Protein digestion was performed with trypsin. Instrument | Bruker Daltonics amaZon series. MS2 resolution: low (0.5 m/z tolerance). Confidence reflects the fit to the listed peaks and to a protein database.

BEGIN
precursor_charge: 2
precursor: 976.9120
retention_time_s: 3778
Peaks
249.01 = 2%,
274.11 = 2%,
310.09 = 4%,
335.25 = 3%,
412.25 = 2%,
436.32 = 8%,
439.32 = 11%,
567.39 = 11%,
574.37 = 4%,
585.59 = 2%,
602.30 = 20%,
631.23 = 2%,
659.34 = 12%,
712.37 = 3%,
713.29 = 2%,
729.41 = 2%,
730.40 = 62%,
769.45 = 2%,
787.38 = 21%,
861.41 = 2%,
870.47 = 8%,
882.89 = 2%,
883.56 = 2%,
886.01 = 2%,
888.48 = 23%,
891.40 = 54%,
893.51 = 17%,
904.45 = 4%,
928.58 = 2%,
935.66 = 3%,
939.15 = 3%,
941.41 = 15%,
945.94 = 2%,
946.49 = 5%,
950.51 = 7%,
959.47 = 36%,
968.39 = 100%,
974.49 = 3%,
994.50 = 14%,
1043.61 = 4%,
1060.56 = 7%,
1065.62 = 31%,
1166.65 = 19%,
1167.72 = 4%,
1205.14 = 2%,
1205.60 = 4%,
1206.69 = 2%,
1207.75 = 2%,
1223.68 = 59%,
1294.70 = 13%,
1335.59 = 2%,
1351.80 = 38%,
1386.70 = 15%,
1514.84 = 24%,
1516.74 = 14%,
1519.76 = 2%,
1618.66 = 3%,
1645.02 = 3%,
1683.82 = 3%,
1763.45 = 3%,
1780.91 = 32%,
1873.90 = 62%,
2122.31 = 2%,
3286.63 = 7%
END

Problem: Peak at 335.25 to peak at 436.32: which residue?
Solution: The interval measures 101.07 and matches threonine (T), residue mass 101.05.

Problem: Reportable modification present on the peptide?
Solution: No, nothing to report.

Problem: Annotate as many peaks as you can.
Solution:
335.25  y3
436.32  y4
567.39  y5
893.51  y7
994.50  y8
1065.62  y9
1166.65  y10
1223.68  y11
1294.70  y12
1351.80  y13
1514.84  y14
1780.91  y16
310.09  b3
439.32  b4
602.30  b5
659.34  b6
787.38  b8
888.48  b9
959.47  b10
1060.56  b11
1386.70  b13
1618.66  b15
712.37  b7-H2O
769.45  b8-H2O
870.47  b9-H2O
1043.61  b11-NH3
574.37  a5
730.40  y6 or b7
941.41  b10-H2O or y17^2+
968.39  parent-H2O^2+
713.29  b7-H2O isotope
1167.72  y10 isotope

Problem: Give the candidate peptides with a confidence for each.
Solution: ATHEYGAGTATYYMTTSK, 99%

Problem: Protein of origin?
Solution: AprA (aprA, A6YCU3), residues 542 to 559.